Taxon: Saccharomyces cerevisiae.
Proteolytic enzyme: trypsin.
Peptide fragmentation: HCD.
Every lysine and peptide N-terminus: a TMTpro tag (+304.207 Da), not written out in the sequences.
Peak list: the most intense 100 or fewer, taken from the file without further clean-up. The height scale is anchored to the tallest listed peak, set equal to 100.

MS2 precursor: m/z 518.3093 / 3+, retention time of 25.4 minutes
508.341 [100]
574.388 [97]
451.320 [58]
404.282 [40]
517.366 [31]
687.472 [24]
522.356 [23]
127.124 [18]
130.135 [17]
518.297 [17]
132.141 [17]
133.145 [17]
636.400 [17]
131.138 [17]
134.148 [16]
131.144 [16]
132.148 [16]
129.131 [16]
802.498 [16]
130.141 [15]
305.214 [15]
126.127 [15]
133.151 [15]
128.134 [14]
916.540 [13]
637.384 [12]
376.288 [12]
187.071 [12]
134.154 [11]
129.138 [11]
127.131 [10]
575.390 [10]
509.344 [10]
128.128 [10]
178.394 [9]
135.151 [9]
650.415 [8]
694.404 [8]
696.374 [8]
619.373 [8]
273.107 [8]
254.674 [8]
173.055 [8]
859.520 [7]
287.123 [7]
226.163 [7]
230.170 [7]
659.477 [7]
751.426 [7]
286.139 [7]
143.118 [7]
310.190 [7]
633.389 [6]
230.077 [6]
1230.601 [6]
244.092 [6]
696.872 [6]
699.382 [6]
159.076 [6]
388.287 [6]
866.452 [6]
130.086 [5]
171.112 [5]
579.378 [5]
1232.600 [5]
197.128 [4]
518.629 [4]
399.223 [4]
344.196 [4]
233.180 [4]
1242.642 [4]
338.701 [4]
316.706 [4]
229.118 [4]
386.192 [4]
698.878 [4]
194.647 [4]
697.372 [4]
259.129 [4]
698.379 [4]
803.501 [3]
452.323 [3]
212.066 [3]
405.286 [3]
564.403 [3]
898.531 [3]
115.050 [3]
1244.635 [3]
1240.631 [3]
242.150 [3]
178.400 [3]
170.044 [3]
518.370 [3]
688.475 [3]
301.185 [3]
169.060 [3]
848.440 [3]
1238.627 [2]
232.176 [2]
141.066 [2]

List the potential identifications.
VLGIDGGEGK (prob. 99%)

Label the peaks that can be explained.
y1 at 451.320 | y1^2 at 226.163 | y2 at 508.341 | y2^2 at 254.674 | y3 at 637.384 | y4 at 694.404 | y5 at 751.426 | y6 at 866.452 | b1 at 404.282 | b3 at 574.388 | b4 at 687.472 | b5 at 802.498 | b6 at 859.520 | b7 at 916.540 | y3-18 at 619.373 | y3-18^2 at 310.190 | y4-18^2 at 338.701 | y6-18 at 848.440 | b7-18 at 898.531 | a1 at 376.288 | a4 at 659.477 | GG internal at 115.050 | LG-28 internal at 143.118 | GE-28 internal at 159.076 | GE-18 internal at 169.060 | LG internal at 171.112 | DG internal at 173.055 | GE internal at 187.071 | ID internal at 229.118 | DGG internal at 230.077 | GGE internal at 244.092 | GID internal at 286.139 | LGID internal at 399.223 | whole tag at 305.214 | tag reporter at 126.127 | tag reporter at 127.124 | tag reporter at 127.131 | tag reporter at 128.128 | tag reporter at 128.134 | tag reporter at 129.131 | tag reporter at 129.138 | tag reporter at 130.135 | tag reporter at 130.141 | tag reporter at 131.138 | tag reporter at 131.144 | tag reporter at 132.141 | tag reporter at 132.148 | tag reporter at 133.145 | tag reporter at 133.151 | tag reporter at 134.148 | tag reporter at 134.154 | tag reporter at 135.151 | b1+i at 405.286 | y1+i at 452.323 | y2+i at 509.344 | b3+i at 575.390 | b4+i at 688.475 | b5+i at 803.501

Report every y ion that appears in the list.
y1, y2, y3, y4, y5 and y6.

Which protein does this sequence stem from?
Alcohol dehydrogenase 1 (ADH1, P00330), residues 198 to 207.

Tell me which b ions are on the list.
b1, b3, b4, b5, b6 and b7.

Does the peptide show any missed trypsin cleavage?
It has none.